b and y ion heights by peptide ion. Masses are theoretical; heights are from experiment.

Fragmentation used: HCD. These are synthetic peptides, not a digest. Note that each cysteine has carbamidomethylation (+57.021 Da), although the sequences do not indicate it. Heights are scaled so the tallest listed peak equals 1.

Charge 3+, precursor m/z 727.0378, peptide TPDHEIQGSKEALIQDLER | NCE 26
417.25:0.20 y3,
532.27:0.20 y4,
611.79:0.40 b11(2+),
647.31:0.40 b12(2+),
660.33:1.00 y5,
703.85:0.60 b13(2+),
760.39:0.40 b14(2+),
773.42:1.00 y6,
821.38:0.20 b7,
886.50:0.40 y7,
933.49:0.20 y16(2+),
957.54:0.60 y8,
965.43:0.20 b9,
991.00:0.40 y17(2+),
1086.58:0.40 y9

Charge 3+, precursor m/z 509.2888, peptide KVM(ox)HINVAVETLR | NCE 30
175.12:0.10 y1,
256.64:0.03 b4(2+),
288.20:0.03 y2,
309.18:0.04 y5(2+),
313.18:0.05 b5(2+),
370.20:0.85 b6(2+),
389.25:0.22 y3,
419.73:0.46 b7(2+),
455.25:0.33 b8(2+),
504.79:0.03 b9(2+),
512.26:0.32 b4,
518.29:0.61 y4,
576.33:0.05 y10(2+),
617.36:1.00 y5,
625.35:0.10 b5,
688.40:0.92 y6,
699.38:0.05 y12(2+),
739.39:0.16 b6,
787.47:0.23 y7,
838.46:0.06 b7,
901.51:0.22 y8,
909.50:0.06 b8,
1014.59:0.01 y9

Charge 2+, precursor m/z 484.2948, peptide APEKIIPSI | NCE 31
132.10:0.34 y1,
169.10:0.16 b2,
219.13:0.27 y2,
298.14:0.07 b3,
316.19:1.00 y3,
375.23:0.05 b7(2+),
426.23:0.17 b4,
429.27:0.09 y4,
448.78:0.70 y8(2+),
539.32:0.47 b5,
652.40:0.68 b6,
670.45:0.06 y6,
749.46:0.05 b7,
799.49:0.21 y7,
836.49:0.23 b8,
896.55:0.04 y8

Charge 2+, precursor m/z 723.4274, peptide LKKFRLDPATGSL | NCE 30
132.10:0.12 y1,
219.13:0.29 y2,
242.19:0.20 b2,
276.16:0.07 y3,
370.28:0.03 b3,
377.20:0.17 y4,
448.24:0.02 y5,
451.28:0.08 b7(2+),
499.81:0.03 b8(2+),
517.35:0.03 b4,
535.33:0.23 b9(2+),
545.29:0.74 y6,
585.85:0.47 b10(2+),
602.84:0.31 y11(2+),
614.36:0.33 b11(2+),
657.88:0.58 b12(2+),
666.89:0.21 y12(2+),
673.45:0.05 b5,
786.53:0.06 b6,
901.56:1.00 b7,
929.51:0.08 y9,
998.61:0.03 b8,
1069.65:0.24 b9,
1076.57:0.16 y10,
1170.70:0.06 b10,
1204.67:0.29 y11,
1227.72:0.10 b11,
1314.75:0.02 b12

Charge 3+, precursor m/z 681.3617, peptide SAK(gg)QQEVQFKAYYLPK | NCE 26
147.11:0.21 y1,
159.08:0.11 b2,
244.17:0.73 y2,
357.25:0.11 y3,
401.21:0.56 b3,
515.29:0.08 y8(2+),
529.27:0.15 b4,
579.32:0.10 y9(2+),
628.86:0.27 y10(2+),
693.38:0.19 y11(2+),
754.41:0.19 y6,
757.41:0.50 y12(2+),
761.89:0.08 b12(2+),
786.37:0.15 b6,
821.44:1.00 y13(2+),
843.42:0.13 b13(2+),
882.51:0.15 y7,
885.44:0.11 b7,
899.96:0.13 b14(2+),
942.50:0.55 y14(2+),
1029.58:0.11 y8

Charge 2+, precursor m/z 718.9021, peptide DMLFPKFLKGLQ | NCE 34
147.08:0.20 y1,
247.07:1.00 b2,
260.16:0.06 y2,
317.18:0.02 y3,
360.16:0.67 b3,
445.28:0.11 y4,
465.79:0.16 y8(2+),
507.23:0.04 b4,
539.33:0.10 y9(2+),
558.36:0.03 y5,
589.33:0.07 b10(2+),
595.87:0.02 y10(2+),
645.87:0.02 b11(2+),
661.39:0.02 y11(2+),
705.43:0.09 y6,
732.37:0.01 b6,
833.52:0.05 y7,
879.44:0.04 b7,
930.58:0.36 y8,
992.53:0.05 b8,
1077.65:0.10 y9,
1120.62:0.02 b9,
1177.64:0.02 b10,
1190.73:0.02 y10

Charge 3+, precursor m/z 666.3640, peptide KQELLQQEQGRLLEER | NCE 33
175.12:0.34 y1,
257.16:0.08 b2,
304.16:0.41 y2,
386.20:0.05 b3,
433.20:0.04 y3,
436.75:0.01 y7(2+),
499.29:0.04 b4,
500.78:0.10 y8(2+),
546.29:0.05 y4,
565.30:0.06 y9(2+),
612.37:0.02 b5,
629.33:0.12 y10(2+),
659.37:0.05 y5,
669.86:0.01 b11(2+),
693.36:0.27 y11(2+),
749.90:0.39 y12(2+),
806.44:0.45 y13(2+),
847.47:0.03 b14(2+),
870.97:1.00 y14(2+),
911.99:0.01 b15(2+),
934.99:0.72 y15(2+)